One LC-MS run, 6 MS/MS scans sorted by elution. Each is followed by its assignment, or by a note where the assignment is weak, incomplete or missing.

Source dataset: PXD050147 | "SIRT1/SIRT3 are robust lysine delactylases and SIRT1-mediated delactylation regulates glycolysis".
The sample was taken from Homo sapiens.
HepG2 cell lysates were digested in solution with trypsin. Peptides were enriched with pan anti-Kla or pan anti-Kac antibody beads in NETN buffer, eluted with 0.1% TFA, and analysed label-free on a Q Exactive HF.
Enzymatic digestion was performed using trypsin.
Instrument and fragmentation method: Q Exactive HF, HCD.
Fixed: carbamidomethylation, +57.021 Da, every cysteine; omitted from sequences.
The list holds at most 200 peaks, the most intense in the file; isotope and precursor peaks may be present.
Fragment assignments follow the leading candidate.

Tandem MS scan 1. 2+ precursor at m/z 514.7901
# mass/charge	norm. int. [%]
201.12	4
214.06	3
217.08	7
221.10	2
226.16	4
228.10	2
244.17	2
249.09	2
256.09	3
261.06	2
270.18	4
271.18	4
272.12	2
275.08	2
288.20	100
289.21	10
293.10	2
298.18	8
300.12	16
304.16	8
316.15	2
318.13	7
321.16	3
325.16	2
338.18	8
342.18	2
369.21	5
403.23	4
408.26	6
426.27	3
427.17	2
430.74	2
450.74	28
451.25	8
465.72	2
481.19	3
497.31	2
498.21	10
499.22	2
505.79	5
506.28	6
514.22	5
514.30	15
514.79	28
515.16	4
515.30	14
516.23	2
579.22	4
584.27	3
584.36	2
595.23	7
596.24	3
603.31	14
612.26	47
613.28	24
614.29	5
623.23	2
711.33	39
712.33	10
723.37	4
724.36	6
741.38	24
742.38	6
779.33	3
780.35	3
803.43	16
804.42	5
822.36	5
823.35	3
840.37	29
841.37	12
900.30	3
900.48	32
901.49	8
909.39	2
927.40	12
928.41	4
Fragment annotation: 288.20 [y2], 403.23 [y3], 603.31 [y5], 803.43 [y6], 900.48 [y7], 450.74 [y7(2+)], 226.16 [b2], 426.27 [b3], 497.31 [b4], 741.38 [b6], 271.18 [y2-NH3], 408.26 [b3-H2O], 723.37 [b6-H2O], 724.36 [b6-NH3], 505.79 [prec-H2O(2+)], 506.28 [prec-NH3(2+)], 514.79 [prec(2+)], 270.18 [PK(+72.02)-CO internal], 298.18 [PK(+72.02) internal], 369.21 [PK(+72.02)A internal], 516.23 [K(+72.02)AED internal], 613.28 [PK(+72.02)AED internal], 289.21 [y2+i], 451.25 [y7(2+)+i], 515.30 [prec(2+)+i], 614.29 [PK(+72.02)AED internal+i], 901.49 [y7+i]
Proposed peptides: {"KPK(+72.02)AEDLR": "90%"}

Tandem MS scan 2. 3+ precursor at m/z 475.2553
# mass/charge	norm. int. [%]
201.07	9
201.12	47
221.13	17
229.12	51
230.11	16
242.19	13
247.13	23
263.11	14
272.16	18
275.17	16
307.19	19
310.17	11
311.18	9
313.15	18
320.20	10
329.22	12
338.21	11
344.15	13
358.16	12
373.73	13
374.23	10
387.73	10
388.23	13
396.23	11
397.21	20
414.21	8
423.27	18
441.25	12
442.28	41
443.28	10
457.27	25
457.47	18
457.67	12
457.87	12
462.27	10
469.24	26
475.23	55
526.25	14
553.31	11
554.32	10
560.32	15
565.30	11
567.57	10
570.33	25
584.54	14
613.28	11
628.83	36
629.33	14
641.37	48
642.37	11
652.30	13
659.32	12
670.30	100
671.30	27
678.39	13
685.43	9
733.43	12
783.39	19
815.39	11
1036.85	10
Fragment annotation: 310.17 [y2], 397.21 [y3], 526.25 [y4], 613.28 [y5], 670.30 [y6], 783.39 [y7], 329.22 [b2], 570.33 [b5], 641.37 [b6], 652.30 [y6-H2O], 553.31 [b5-NH3], 441.25 [b9-NH3(2+)], 469.24 [prec-H2O(3+)], 313.15 [PSGA internal], 642.37 [b6+i], 671.30 [y6+i]
Proposed peptides: {"K(+72.02)KPSGALGSESYK": "65%", "KK(+72.02)PSGALGSESYK": "25%"}

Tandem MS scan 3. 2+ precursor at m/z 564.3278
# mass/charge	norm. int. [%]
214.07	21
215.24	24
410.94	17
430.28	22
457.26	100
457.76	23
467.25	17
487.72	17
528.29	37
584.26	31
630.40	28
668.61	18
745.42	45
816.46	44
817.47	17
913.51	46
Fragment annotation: 430.28 [y4], 630.40 [y5], 745.42 [y6], 816.46 [y7], 913.51 [y8], 457.26 [y8(2+)]
Proposed peptides: {"LTPADK(+72.02)AAIR": "90%"}

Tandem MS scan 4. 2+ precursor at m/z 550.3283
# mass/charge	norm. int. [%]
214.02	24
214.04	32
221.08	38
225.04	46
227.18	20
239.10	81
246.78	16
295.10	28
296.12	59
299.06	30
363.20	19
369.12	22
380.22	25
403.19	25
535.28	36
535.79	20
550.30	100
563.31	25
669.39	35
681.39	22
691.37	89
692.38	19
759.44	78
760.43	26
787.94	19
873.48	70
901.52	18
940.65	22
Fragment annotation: 363.20 [y3], 563.31 [y4], 759.44 [y6], 380.22 [y6(2+)], 873.48 [y7], 227.18 [b2]
Proposed peptides: {"LINPVK(+72.02)TSR": "90%"}

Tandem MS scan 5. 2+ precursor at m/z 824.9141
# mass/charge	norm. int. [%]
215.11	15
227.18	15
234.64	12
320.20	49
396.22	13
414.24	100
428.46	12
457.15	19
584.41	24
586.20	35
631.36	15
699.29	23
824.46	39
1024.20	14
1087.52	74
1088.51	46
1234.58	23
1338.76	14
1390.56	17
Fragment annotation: 631.36 [y5], 1087.52 [y9], 1234.58 [y10], 414.24 [b3], 396.22 [b3-H2O], 227.18 [IL internal], 457.15 [PDED internal], 586.20 [PDEDE internal], 699.29 [PDEDEI internal], 1088.51 [y9+i]
Proposed peptides: {"NVK(+72.02)FPDEDEILEK at M+1": "40%"}

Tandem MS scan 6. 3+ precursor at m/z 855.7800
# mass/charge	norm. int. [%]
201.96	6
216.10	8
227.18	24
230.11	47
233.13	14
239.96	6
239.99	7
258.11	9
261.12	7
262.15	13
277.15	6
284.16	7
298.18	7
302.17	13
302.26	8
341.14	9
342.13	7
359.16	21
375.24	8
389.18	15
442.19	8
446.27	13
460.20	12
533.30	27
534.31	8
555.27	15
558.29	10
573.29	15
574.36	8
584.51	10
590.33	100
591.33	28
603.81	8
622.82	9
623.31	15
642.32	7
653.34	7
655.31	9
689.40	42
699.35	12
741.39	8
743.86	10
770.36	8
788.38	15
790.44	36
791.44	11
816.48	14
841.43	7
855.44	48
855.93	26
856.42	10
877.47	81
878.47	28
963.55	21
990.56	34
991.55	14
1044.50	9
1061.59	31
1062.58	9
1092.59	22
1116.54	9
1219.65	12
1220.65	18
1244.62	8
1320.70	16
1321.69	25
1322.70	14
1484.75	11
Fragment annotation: 262.15 [y2], 375.24 [y3], 446.27 [y4], 533.30 [y5], 590.33 [y6], 689.40 [y7], 790.44 [y8], 877.47 [y9], 990.56 [y10], 1061.59 [y11], 1219.65 [y13], 1320.70 [y14], 230.11 [b2], 359.16 [b3], 460.20 [b4], 573.29 [b5], 788.38 [b7], 1044.50 [b10], 1244.62 [b11], 622.82 [b11(2+)], 341.14 [b3-H2O], 342.13 [b3-NH3], 442.19 [b4-H2O], 555.27 [b5-H2O], 642.32 [b6-H2O], 770.36 [b7-H2O], 743.86 [b14-NH3(2+)], 855.44 [prec(3+)], 216.10 [SQ internal], 258.11 [QE internal], 284.16 [K(+72.02)T-H2O internal], 302.17 [K(+72.02)T internal], 534.31 [y5+i], 591.33 [y6+i], 791.44 [y8+i], 878.47 [y9+i], 991.55 [y10+i], 1220.65 [y13+i], 1321.69 [y14+i], 1322.70 [y14+2i]
Proposed peptides: {"TQETLSQAGQK(+72.02)TSAALSTVGSAISR at M+1": "90%"}